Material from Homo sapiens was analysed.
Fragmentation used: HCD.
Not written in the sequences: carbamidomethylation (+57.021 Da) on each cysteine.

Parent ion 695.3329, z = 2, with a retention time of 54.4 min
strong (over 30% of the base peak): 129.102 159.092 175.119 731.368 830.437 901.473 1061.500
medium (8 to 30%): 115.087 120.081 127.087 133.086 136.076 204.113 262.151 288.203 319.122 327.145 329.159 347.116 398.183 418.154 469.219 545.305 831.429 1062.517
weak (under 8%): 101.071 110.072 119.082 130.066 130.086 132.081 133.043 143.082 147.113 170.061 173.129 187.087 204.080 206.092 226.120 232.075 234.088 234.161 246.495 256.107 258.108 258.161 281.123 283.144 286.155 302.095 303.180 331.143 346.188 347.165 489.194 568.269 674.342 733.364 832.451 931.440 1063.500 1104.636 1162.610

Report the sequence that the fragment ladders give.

A neutral mass of 1388.651 Da follows from the precursor at m/z 695.3329 with charge 2+.

y ladder, starting at 19.018 for water plus a proton, read from the C-terminus:
y1 175.119: +156.101 = R
y2 288.203: +113.084 = L/I
y4 545.305: +257.102 = maybe A + W, or C(+57.02) + P, or E + Q; order not shown
y5 674.342: +129.037 = E
y6 731.368: +57.026 = G
y7 830.437: +99.069 = V
y8 901.473: +71.036 = A
y9 1061.500: +160.027 = C(+57.02)
Spacing between the final y ion and MH+: 328.16 = an unread stretch

The b series goes from the N-terminus, and its starting value is a proton (1.007):
b(n) 143.082: +142.075 = a gap consistent with A + A
b(n) 329.159: +186.077 = W
b(n) 489.194: +160.035 = C(+57.02)

The steps fix [142.075]WCAVGE[257.102]LR, where a mass stands for residues that they leave open. L = Leu or Ile.

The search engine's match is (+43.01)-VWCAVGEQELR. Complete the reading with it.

- (+43.01)-V: calculated 142.074, observed 142.075
- QE: calculated 257.101, observed 257.102
Its calculated mass is 1388.651 Da, and the precursor gives 1388.651.

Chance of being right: 0.99
Identified fragments:
101.071  imm. Q
115.087  a1
133.043  imm. C(cam)
143.082  b1
159.092  imm. W
175.119  y1
204.080  int. CA-28
232.075  int. CA
258.108  int. EQ
288.203  y2
319.122  int. WC-28
329.159  b2
331.143  int. CAV
347.116  int. WC
418.154  int. WCA
489.194  b3
545.305  y4
674.342  y5
731.368  y6
830.437  y7
901.473  y8
1061.500  y9